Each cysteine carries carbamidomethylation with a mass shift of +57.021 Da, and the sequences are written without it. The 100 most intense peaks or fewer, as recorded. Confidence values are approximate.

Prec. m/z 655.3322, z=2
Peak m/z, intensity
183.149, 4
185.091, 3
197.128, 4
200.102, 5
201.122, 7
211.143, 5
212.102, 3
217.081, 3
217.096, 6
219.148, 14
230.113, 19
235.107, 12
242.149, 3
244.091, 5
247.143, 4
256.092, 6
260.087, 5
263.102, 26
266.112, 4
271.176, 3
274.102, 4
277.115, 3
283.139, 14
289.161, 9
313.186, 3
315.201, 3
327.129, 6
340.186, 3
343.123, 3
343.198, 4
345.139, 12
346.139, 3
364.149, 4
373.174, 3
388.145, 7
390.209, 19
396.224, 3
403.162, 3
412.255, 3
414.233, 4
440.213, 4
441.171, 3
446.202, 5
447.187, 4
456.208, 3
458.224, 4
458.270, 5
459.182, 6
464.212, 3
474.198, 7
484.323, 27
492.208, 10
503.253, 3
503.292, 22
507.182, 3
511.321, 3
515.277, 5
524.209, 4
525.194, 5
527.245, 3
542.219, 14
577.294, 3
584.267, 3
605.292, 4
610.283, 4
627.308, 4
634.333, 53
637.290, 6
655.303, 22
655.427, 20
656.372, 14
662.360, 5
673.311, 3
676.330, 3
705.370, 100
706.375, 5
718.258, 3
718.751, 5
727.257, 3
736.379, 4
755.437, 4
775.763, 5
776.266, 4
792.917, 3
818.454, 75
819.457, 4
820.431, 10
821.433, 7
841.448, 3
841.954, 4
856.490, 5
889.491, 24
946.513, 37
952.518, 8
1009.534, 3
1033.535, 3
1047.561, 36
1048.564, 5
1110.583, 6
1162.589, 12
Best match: FDTGALAMITGGR
Conf.: 0.99
Other possibilities: none found
PTMs: none
Molecular formula: C56H92N16O18S
Calculated mass: 1308.6496 Da
Matched intensity: 58%
Cleavages seen: 10 of 12
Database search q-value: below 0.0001
Source protein: 40S ribosomal protein S4 (CTHT_0012920, G0S1A6)
Neutral mass: 1308.650 Da
Fragment assignments: 289.16 = y3; 390.21 = y4; 503.29 = y5; 634.33 = y6; 705.37 = y7; 818.45 = y8; 889.49 = y9; 946.51 = y10; 1047.56 = y11; 1162.59 = y12; 263.10 = b2; 364.15 = b3; 492.21 = b5; 605.29 = b6; 676.33 = b7; 515.28 = y11-H2O^2+; 403.16 = b4-H2O; 474.20 = b5-H2O; 235.11 = a2; 464.21 = a5; 577.29 = a6; 212.10 = internal-TGA-H2O; 217.08 = internal-DT; 230.11 = internal-TGA; 242.15 = internal-GAL; 256.09 = internal-DTG-H2O; 274.10 = internal-DTG; 313.19 = internal-GALA; 343.20 = internal-TGAL; 345.14 = internal-DTGA; 706.38 = y7 M+1; 819.46 = y8 M+1; 1048.56 = y11 M+1

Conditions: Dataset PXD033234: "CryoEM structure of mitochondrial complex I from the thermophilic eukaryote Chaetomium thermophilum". Organism: Thermochaetoides thermophila. Protein cleavage by trypsin. Measured on Orbitrap Fusion Lumos (HCD).